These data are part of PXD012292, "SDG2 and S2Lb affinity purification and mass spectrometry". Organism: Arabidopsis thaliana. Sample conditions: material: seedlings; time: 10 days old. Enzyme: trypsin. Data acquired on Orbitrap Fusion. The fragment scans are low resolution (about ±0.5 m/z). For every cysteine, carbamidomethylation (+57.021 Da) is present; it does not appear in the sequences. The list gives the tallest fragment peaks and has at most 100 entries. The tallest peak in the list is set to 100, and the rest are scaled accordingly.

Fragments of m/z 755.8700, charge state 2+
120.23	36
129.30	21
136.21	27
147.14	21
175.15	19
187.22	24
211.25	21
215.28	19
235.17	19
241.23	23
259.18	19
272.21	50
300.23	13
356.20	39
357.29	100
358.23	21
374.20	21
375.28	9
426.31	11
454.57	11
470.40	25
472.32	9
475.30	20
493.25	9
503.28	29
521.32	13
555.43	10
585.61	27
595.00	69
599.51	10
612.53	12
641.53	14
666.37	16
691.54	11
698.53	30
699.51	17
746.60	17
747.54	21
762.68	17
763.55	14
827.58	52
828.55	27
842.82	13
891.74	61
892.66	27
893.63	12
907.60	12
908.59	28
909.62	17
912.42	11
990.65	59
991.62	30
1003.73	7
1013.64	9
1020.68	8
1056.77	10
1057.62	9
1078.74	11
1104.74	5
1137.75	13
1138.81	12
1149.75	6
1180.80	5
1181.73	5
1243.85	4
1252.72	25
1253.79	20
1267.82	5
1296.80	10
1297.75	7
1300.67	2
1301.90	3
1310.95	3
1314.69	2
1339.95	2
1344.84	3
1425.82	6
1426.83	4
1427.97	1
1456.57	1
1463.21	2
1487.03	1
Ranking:
* EEDFYEIDIPLK: secure, 99%
Modified residues: none
Elemental formula: C70H103N13O24
Monoisotopic mass: 1509.7239 Da
Error: +1.0 ppm
Share of listed intensity explained: 47%
Bond coverage: 9 of 11
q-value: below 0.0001
Order taken from the database: I7-D8, P10-L11
Peak assignments:
120.23,Imm-F
136.21,Imm-Y
147.14,y(1)
241.23,b(2)-H2O
259.18,b(2)
356.20,b(3)-H2O
357.29,y(3)
358.23,y(3) 13C
374.20,b(3)
470.40,y(4)
493.25,a(4)
503.28,b(4)-H2O
521.32,b(4)
666.37,b(5)-H2O
691.54,y(11)²⁺
698.53,y(6)
699.51,y(6) 13C
827.58,y(7)
828.55,y(7) 13C
990.65,y(8)
991.62,y(8) 13C
1137.75,y(9)
1252.72,y(10)
1253.79,y(10) 13C